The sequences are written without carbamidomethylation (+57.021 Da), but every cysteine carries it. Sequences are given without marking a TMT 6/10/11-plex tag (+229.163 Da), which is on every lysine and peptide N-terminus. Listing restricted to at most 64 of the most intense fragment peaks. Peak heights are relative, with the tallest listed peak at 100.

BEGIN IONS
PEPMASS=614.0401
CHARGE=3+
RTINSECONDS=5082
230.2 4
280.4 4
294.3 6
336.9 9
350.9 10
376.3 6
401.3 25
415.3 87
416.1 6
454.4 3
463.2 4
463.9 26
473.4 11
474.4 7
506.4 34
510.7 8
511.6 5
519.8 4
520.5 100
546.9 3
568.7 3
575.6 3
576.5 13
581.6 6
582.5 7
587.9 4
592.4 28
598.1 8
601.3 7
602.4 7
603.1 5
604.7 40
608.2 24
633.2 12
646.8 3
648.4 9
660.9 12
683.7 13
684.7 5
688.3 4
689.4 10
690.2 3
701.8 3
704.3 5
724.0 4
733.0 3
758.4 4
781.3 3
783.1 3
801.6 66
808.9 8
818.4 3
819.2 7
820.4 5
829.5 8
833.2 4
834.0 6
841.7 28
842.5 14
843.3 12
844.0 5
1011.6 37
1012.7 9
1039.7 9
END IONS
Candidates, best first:
- KLEPLPALGSSNR	0.99
Modifications: only the fixed ones
Formula: C76[13C]8H144N20[15N]2O23
Intensity explained: 63%
Bonds covered: 9 of 12
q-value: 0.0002
Source protein: Protein kinase domain-containing protein (PAPYR_11843, A0ABQ8U8F6)
Taxon: Paratrimastix pyriformis
Stretches of unproven order: K1-L2, S11-R13
Peak assignments:
520.5	b5++ or y5
415.3	b3++
801.6	a3 or y8
604.7	b7++
1011.6	y10
506.4	y10++
463.9	b4++
401.3	y8++
608.2	precursor-H2O+++
660.9	b8++
633.2	y6
689.4	b9++
350.9	b2++
1012.7	y10 isotope
1039.7	b5
829.5	b3
376.3	y3
704.3	y7
463.2	y4
733.0	b10++

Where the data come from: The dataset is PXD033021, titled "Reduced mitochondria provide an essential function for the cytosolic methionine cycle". The analysed material came from Paratrimastix pyriformis. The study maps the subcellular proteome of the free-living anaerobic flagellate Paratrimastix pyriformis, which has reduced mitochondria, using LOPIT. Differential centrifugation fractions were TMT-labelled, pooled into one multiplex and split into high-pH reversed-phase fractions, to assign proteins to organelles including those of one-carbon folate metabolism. Experimental condition: material: cells; tmt channels: differential centrifugation subcellular fractions (LOPIT). The proteins had been digested by trypsin. The instrument was Orbitrap Fusion, and the fragmentation method was CID. Expect fragment mass errors of up to 0.5 m/z.